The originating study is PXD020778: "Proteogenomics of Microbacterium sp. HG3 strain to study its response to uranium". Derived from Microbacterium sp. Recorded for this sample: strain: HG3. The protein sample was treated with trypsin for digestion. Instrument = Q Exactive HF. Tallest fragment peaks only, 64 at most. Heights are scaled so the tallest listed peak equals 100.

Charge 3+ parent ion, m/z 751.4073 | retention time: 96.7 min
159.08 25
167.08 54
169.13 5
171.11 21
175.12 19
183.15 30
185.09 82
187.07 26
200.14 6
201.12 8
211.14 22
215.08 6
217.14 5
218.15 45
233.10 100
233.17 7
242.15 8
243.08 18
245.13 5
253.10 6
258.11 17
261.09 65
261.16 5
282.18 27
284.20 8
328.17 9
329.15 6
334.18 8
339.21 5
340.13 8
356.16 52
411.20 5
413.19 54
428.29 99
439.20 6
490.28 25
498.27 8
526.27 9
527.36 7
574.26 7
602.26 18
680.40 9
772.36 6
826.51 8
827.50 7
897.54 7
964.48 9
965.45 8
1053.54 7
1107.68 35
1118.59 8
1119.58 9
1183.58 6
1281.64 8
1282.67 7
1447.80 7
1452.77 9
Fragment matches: 218.15 is y2, 428.29 is y4, 527.36 is y5, 826.51 is y8, 897.54 is y9, 1107.68 is y11, 261.09 is b2, 1053.54 is b20 2+, 200.14 is y2-H2O, 201.12 is y2-NH3, 243.08 is b2-H2O, 356.16 is b3-H2O, 413.19 is b4-H2O, 526.27 is b5-H2O, 233.10 is a2, 171.11 is internal-LG, 183.15 is internal-PL-CO, 211.14 is internal-PL, 217.14 is internal-ML-CO, 242.15 is internal-LAG, 245.13 is internal-ML, 253.10 is internal-DH, 282.18 is internal-PLA, 284.20 is internal-LGL, 334.18 is internal-GLY, 339.21 is internal-PLAG, 340.13 is internal-SDH
ID: EMLGLYVSDHPLAGLEVPLAK - very likely
Formula: C103H166N24O30S | Precursor mass error: +3.5 ppm | Explained intensity: 61% | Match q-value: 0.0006